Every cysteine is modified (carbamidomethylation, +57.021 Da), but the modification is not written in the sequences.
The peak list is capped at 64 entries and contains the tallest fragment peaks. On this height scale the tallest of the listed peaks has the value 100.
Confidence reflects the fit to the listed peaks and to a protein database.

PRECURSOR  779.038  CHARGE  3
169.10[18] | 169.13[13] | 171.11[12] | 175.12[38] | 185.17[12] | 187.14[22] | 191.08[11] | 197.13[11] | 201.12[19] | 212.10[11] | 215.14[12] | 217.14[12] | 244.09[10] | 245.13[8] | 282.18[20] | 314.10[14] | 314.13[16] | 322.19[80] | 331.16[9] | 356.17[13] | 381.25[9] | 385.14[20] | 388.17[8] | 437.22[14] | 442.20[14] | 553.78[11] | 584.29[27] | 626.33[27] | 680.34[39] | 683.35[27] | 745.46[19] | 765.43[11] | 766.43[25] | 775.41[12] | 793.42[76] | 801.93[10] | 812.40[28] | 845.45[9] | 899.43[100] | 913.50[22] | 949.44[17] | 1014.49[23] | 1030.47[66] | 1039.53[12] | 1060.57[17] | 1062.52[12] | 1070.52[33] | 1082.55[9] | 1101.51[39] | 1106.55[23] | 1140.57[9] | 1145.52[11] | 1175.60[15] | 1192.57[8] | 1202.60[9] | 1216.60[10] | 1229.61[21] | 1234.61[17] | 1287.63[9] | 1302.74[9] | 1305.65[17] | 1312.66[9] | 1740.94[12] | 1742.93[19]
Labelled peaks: y1 at 175.12, y2 at 322.19, y3 at 437.22, y4 at 584.29, y5 at 683.35, y6 at 812.40, y7 at 899.43, y8 at 1030.47, y9 at 1101.51, b2 at 215.14, b7 at 680.34, b8 at 793.42, b11 at 1106.55, b11²⁺ at 553.78, b12 at 1234.61, b13 at 1305.65, b2-H2O at 197.13, b8-H2O at 775.41, b12-H2O at 1216.60, b13-H2O at 1287.63, a2 at 187.14, a8 at 765.43, int DQ at 244.09, int PTD at 314.13, int PTDQ at 442.20
ID: LTAAHADLPTDQAMSEVFDFR (prob. 99%)
Calculated mass: 2334.0950 Da | Bond coverage: 13 of 20 | From protein: Ribonuclease BN (rbn, A0ABY3Z727) | Residues: 99-119 | Protein's organism: Streptomyces rimosus | Neutral mass: 2334.092 Da | Residues whose order the peaks leave open: L1-T2, A3-D7, P9-D11

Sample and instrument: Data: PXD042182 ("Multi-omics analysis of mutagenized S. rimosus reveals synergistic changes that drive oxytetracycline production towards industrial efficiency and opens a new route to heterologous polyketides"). Species: Streptomyces rimosus subsp. rimosus. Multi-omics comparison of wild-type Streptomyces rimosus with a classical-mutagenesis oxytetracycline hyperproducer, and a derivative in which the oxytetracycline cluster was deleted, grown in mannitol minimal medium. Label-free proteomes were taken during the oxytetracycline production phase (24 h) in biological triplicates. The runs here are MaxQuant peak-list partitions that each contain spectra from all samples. The protease used was trypsin. Which instrument? Q Exactive HF. The software merged each recognised isotope cluster into one peak at charge 1.